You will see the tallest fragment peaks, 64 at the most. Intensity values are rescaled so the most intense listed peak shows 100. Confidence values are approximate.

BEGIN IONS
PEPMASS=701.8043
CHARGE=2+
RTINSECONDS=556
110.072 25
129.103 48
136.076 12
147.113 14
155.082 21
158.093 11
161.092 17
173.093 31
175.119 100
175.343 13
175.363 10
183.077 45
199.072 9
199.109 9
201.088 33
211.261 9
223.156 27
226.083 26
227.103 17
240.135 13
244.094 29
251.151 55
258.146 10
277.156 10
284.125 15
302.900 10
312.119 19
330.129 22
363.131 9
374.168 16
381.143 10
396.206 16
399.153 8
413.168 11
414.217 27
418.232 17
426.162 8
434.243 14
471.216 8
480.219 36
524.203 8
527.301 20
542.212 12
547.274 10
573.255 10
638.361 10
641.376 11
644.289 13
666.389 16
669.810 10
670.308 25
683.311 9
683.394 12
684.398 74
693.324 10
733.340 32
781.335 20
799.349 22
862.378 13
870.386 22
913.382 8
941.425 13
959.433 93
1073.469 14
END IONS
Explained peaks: 161.092 -> y2 +AA, 418.232 -> y4 +KE, 547.274 -> y5 +E, 733.340 -> y7 +GE, 862.378 -> y8 +E, 959.433 -> y9 +P, 480.219 -> y9^2, 1073.469 -> y10 +N, 201.088 -> b2 +EA, 330.129 -> b3 +E, 941.425 -> y9-18, 471.216 -> y9-18^2, 183.077 -> b2-18, 312.119 -> b3-18, 426.162 -> b4-18, 524.203 -> b5-17, 173.093 -> a2, 284.125 -> int(PEG), 413.168 -> int(PEGE), 542.212 -> int(PEGEE), 670.308 -> int(PEGEEK)
Hits: {"EAENPEGEEKEAA": "almost certain"}
Elemental formula: C56H87N15O27 | Monoisotopic mass: 1401.5896 Da | Source protein: Hepatoma-derived growth factor (HDGF, P51858) | Position in protein: 171-183 | Organism: Homo sapiens

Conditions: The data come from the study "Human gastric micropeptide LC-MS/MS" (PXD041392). organism=Homo sapiens. Peptides were generated by digestion with trypsin. The mass spectrometer used was Orbitrap Fusion Lumos, with HCD as the fragmentation method.